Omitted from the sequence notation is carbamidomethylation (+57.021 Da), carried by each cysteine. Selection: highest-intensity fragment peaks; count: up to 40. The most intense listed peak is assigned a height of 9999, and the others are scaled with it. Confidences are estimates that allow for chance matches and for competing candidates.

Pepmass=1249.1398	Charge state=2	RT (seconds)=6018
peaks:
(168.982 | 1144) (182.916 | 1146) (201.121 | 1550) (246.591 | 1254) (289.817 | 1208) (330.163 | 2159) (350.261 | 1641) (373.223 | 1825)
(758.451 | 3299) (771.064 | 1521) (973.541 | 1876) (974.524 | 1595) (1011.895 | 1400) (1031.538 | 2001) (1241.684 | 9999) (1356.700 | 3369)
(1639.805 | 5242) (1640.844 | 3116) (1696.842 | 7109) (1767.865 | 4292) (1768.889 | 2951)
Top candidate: SLELSSLAGPGEDPLSADSLGKPTR (prob. 90%)
Bonds covered: 10 of 24 | Protein: Phosphatidylinositol-3,5-bisphosphate 3-phosphatase MTMR3 (MTMR3, Q13615) | Protein positions: 647-671 | Protein's organism: Homo sapiens | Measured neutral mass: 2496.265 Da
Matched peaks: 1241.684 is y12, 1696.842 is y17, 1639.805 is y16, 1767.865 is y18, 1356.700 is y13, 758.451 is y7, 330.163 is b3, 1031.538 is y10, 373.223 is y3, 201.121 is b2

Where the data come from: This one is from Homo sapiens. Experimental condition: material: retinal pigment epithelium, organelle-enriched fraction; clinical group: no AMD (Minnesota Grading System stage 1). The proteins were cleaved with trypsin. Which instrument? Orbitrap Fusion Lumos.